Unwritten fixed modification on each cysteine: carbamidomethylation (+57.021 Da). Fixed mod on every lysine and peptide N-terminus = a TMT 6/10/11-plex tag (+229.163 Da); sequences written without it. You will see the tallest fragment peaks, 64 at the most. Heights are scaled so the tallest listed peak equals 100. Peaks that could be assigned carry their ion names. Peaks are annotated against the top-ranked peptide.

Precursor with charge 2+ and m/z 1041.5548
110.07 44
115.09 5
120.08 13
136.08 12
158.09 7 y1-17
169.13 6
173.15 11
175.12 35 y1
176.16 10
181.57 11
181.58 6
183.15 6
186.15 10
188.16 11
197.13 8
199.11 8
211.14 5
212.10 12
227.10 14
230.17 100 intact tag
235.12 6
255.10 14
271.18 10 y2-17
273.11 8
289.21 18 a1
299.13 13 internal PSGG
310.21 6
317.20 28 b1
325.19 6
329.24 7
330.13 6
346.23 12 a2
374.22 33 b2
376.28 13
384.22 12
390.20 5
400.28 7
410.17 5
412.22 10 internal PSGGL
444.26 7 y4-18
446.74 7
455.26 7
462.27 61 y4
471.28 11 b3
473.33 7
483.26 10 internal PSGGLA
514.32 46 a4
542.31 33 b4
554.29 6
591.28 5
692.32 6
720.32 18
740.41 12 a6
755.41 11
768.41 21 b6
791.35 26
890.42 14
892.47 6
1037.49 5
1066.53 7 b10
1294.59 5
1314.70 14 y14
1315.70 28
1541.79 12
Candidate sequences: {"SGPAPEPSGGLAAALDSSLR": "fairly high"}
Modifications: only the fixed ones
Calculated mass: 2081.0956 Da
From protein: Tetratricopeptide repeat protein 9B (Ttc9b, Q9D6E4)
Organism: Mus musculus
Observed mass: 2081.095 Da
Order not fixed by the main ion series: P5-E6, P7-G10, L11-D16, S17-L19
Probable co-eluting peptide: CSNEAVFAADFHPTDTNIIVTCGK, charge 3, m/z 1042.52; its peaks: y1 376.28, b3 591.28, b4 720.32, b5 791.35, b6 890.42, b7 1037.49, b10 1294.59

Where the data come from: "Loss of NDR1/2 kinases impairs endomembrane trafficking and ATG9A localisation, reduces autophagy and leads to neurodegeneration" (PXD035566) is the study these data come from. The sample was prepared from Mus musculus. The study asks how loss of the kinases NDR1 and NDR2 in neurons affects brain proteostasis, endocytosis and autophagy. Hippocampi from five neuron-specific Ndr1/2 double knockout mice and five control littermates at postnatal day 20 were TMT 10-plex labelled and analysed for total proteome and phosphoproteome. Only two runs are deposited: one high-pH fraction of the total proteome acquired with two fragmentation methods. Hippocampus lysis, trypsin digestion, TMT 10-plex labelling, pooling, C18 cleanup, sequential TiO2/Fe-NTA phosphoenrichment (flow-through for total proteome), high-pH reversed-phase fractionation; DDA on Orbitrap Eclipse with HCD MS2 or SPS MS3. Experimental condition: strain: C57BL/6J background; material: hippocampus; time: postnatal day 20; extract: total proteome (phospho-enrichment flow-through), high-pH reversed-phase fraction; tmt mix: 5 control and 5 Ndr1/2 double knockout hippocampi; fraction: high-pH fraction 4. Protease for the digest: trypsin. The fragmentation method was HCD, and the measurements were made on Orbitrap Eclipse.